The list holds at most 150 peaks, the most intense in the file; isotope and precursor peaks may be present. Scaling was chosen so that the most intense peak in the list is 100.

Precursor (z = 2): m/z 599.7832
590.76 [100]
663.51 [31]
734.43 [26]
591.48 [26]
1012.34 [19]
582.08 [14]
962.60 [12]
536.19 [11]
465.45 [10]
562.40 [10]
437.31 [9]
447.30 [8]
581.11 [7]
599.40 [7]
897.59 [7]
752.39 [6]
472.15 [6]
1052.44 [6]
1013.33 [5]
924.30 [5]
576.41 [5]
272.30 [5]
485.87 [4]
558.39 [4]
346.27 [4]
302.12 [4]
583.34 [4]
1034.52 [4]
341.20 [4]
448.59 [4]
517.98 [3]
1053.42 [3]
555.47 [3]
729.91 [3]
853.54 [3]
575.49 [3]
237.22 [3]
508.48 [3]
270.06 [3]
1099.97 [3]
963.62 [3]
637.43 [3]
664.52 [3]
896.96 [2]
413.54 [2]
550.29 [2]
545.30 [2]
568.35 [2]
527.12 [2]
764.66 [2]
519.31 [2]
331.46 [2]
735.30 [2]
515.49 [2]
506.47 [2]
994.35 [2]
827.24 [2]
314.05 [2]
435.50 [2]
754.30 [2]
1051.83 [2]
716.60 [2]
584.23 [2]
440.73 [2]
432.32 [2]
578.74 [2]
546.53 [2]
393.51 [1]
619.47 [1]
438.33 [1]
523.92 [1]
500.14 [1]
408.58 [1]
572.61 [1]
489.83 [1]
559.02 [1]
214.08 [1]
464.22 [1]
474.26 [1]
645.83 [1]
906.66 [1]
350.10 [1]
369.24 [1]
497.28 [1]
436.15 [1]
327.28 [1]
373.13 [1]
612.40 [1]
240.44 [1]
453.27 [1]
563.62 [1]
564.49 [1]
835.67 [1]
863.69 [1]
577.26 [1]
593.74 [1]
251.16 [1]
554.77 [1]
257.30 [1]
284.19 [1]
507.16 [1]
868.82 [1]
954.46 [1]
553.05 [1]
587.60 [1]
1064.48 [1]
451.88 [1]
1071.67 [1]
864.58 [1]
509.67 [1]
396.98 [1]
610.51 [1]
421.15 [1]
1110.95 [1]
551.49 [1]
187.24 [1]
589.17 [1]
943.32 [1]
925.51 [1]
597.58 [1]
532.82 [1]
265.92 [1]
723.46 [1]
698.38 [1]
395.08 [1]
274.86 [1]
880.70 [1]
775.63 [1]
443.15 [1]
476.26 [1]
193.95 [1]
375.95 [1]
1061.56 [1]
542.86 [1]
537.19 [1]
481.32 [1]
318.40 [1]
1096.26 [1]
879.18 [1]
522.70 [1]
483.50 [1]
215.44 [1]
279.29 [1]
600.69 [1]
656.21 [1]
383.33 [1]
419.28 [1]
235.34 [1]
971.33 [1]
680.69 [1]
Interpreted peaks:
346.27  y3 +AQK
562.40  y5 +DT
663.51  y6 +T
734.43  y7 +A
897.59  y8 +Y
1012.34  y9 +D
550.29  y10²⁺ +S
302.12  b3 +VSD
465.45  b4 +Y
536.19  b5 +A
637.43  b6 +T
752.39  b7 +D
853.54  b8 +T
924.30  b9 +A
1052.44  b10 +Q
545.30  y5-NH3
1034.52  b10-H2O
437.31  a4
590.76  parent-H2O²⁺
537.19  b5 iso1
664.52  y6 iso1
735.30  y7 iso1
1013.33  y9 iso1
1053.42  b10 iso1
Possible sequences:
- VSDYATDTAQK	near certain, 99%
Chemical formula: C50H79N13O21; Monoisotopic mass: 1197.5513 Da; Cleavages seen: 10 of 10; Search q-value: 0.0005; Order not shown by the fragments: none

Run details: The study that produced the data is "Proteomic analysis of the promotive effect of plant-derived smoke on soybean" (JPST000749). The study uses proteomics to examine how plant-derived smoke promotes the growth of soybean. The sample: organism: Glycine max (soybean). Proteins were cut into peptides with trypsin. MS instrument: LTQ Orbitrap. Fragments were measured at unit resolution, so match them within 0.5 m/z.